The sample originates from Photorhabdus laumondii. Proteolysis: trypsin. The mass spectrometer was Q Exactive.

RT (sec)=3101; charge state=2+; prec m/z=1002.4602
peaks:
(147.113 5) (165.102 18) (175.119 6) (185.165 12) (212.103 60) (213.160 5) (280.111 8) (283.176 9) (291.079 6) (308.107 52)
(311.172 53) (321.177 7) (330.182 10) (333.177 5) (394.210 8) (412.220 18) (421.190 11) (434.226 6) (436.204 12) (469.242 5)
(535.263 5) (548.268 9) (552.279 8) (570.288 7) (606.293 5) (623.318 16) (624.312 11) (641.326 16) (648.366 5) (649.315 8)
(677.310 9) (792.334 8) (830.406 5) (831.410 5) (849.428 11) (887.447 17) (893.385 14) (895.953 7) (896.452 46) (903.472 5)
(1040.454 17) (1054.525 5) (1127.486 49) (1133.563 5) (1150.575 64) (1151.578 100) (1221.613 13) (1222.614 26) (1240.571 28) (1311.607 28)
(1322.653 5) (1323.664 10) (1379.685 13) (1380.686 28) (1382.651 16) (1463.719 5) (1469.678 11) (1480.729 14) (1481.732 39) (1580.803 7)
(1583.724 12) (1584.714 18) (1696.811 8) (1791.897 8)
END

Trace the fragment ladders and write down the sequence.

Given a precursor m/z of 1002.4602 and a charge of 2+, the neutral mass equals 2002.906 Da.

y series, C-terminal residue first, counted from water plus a proton (19.018):
y1 147.113: +128.095 = K
y ion 333.177: +186.064 = a gap, perhaps W, or A + D, or E + G
y ion 434.226: +101.049 = T
y ion 548.268: +114.042 = N
y ion 677.310: +129.042 = E
y ion 792.334: +115.024 = D
y ion 893.385: +101.051 = T
y ion 1040.454: +147.069 = F
y ion 1127.486: +87.032 = S
y ion 1240.571: +113.085 = L/I
y ion 1311.607: +71.036 = A
y ion 1382.651: +71.044 = A
y ion 1469.678: +87.027 = S
y ion 1583.724: +114.046 = N
y ion 1696.811: +113.087 = L/I
Last y -> MH+ (whole peptide): 307.10 = a gap, perhaps C(+57.02) + F

The b series goes from the N-terminus, and its starting value is a proton (1.007):
b2 308.107: +307.100 = a gap, perhaps C(+57.02) + F
b3 421.190: +113.083 = L/I

That gives (307.100 Da)LNSAALSFTDENT(186.064 Da)K; these steps do not settle the rest. Mass does not tell L from I, so L stands for either.

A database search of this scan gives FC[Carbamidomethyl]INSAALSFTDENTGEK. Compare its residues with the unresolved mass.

307.100 = FC[Carbamidomethyl] (calculated 307.099)
186.064 = GE (calculated 186.064)
Calculated mass 2002.894 Da; observed 2002.906 Da.

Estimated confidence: confident
Fragment assignments: 147.113 -> y1, 333.177 -> y3, 434.226 -> y4, 548.268 -> y5, 677.310 -> y6, 792.334 -> y7, 893.385 -> y8, 1040.454 -> y9, 1127.486 -> y10, 1240.571 -> y11, 1311.607 -> y12, 1382.651 -> y13, 1469.678 -> y14, 1583.724 -> y15, 1696.811 -> y16, 308.107 -> b2, 421.190 -> b3, 280.111 -> a2, 1584.714 -> y15 isotope
Apparently also in the isolation window: VIPNVTGTAPGFSLNVDSSK/2 at m/z 1002.03, with 213.160 -> b2, 321.177 -> y3, 436.204 -> y4, 649.315 -> y6, 849.428 -> y8, 1150.575 -> y11, 1221.613 -> y12, 1322.653 -> y13, 1379.685 -> y14, 1480.729 -> y15